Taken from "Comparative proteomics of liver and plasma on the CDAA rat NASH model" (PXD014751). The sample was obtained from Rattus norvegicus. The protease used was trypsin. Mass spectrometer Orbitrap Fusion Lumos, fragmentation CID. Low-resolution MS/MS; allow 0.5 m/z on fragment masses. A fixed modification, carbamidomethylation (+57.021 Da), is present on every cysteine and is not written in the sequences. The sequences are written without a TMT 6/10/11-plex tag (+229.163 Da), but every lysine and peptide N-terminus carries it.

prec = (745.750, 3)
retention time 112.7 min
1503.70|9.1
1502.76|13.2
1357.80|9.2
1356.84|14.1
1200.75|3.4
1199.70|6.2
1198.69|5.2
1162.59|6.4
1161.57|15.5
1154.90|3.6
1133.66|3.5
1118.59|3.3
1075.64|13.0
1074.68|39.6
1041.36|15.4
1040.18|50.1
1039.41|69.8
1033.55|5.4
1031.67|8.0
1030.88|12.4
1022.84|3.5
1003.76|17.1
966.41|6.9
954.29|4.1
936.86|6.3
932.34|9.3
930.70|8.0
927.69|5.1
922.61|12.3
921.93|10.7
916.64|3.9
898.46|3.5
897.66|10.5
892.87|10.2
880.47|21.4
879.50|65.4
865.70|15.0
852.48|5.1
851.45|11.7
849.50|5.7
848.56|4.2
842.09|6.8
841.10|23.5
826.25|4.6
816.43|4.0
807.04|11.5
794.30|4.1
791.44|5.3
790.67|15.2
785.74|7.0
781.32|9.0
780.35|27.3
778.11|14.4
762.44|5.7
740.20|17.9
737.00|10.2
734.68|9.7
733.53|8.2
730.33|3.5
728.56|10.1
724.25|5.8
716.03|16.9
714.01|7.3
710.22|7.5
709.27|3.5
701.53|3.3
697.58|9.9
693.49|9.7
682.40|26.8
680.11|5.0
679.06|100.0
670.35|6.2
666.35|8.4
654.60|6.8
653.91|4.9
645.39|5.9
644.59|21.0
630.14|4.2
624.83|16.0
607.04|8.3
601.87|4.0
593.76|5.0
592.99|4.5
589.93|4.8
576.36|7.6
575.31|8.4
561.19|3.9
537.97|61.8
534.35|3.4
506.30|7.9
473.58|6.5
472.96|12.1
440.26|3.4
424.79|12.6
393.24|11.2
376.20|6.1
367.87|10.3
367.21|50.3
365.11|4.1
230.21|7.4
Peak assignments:
y1 376.20
y2 733.53
y2²⁺ 367.21
y3 848.56
y3²⁺ 424.79
y5 1074.68
y5²⁺ 537.97
y6²⁺ 601.87
y8 1356.84
y8²⁺ 679.06
y9²⁺ 728.56
y11²⁺ 865.70
b1 393.24
b2 506.30
b3 666.35
b4 780.35
b5 879.50
b7 1033.55
b8 1161.57
b11 1502.76
b12²⁺ 930.70
b4-H2O 762.44
a5 851.45
b4 M+1 781.32
b5 M+1 880.47
y5 M+1 1075.64
b8 M+1 1162.59
y8 M+1 1357.80
b11 M+1 1503.70
Best match: YLCNVPGQPEDKK
Confidence: very high, 99%
Modified residues: only the fixed ones
Molecular formula: C91[13C]12H166N21[15N]3O28S
Calculated monoisotopic mass: 2234.2338 Da
Explained intensity: 46%
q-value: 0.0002
Taxon: Rattus norvegicus
Measured neutral mass: 2234.228 Da
Residues whose order the peaks leave open: P6-G7, P9-E10